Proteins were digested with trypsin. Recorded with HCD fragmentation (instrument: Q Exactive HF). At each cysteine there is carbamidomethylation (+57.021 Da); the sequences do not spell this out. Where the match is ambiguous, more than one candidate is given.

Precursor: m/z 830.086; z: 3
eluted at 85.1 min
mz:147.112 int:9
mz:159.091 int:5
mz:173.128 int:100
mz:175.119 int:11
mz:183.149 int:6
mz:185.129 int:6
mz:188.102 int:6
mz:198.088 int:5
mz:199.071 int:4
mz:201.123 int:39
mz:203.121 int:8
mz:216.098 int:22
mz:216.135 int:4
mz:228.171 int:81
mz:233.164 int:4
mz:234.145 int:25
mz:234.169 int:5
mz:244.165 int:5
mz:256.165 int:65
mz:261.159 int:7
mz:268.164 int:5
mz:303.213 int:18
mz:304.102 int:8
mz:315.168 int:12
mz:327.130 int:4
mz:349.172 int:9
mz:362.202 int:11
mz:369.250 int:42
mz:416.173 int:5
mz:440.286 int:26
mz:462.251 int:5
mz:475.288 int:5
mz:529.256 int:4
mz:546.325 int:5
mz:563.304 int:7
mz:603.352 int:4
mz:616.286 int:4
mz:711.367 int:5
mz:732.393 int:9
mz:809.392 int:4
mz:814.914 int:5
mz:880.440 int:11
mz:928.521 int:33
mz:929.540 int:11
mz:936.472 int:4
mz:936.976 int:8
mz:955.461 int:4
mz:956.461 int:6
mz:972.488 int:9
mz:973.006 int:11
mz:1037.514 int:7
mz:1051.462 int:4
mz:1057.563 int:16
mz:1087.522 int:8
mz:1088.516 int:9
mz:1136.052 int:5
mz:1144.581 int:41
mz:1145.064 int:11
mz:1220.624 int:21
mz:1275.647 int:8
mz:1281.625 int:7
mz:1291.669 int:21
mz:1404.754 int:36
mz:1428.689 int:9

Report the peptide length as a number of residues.
Number of residues: 22.

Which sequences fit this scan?
TVNTEALMTVFHPQNLETLDSK, probability 0.99

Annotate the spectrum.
{"147.112": "y1 +K", "234.145": "y2 +S", "349.172": "y3 +D", "462.251": "y4 +L", "563.304": "y5 +T", "1144.581": "y10", "1281.625": "y11 +H", "1428.689": "y12 +F", "814.914": "y14^2 +TV", "880.440": "y15^2 +M", "936.976": "y16^2 +L", "972.488": "y17^2 +A", "1087.522": "y19^2 +TE", "201.123": "b2 +TV", "315.168": "b3 +N", "616.286": "b6 +TEA", "216.135": "y2-H2O", "1136.052": "y20-NH3^2", "711.367": "b7-H2O", "173.128": "a2", "416.173": "internal NTEA"}

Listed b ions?
b2, b3 and b6.

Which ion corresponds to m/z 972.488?
Ion: y17^2. m/z: 972.488. Corresponds to the last 17 residues (ALMTVFHPQNLETLDSK), charge 2+.

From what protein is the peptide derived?
TBC1 domain family member 8B (TBC1D8B, F1MSJ6), residues 429 to 450.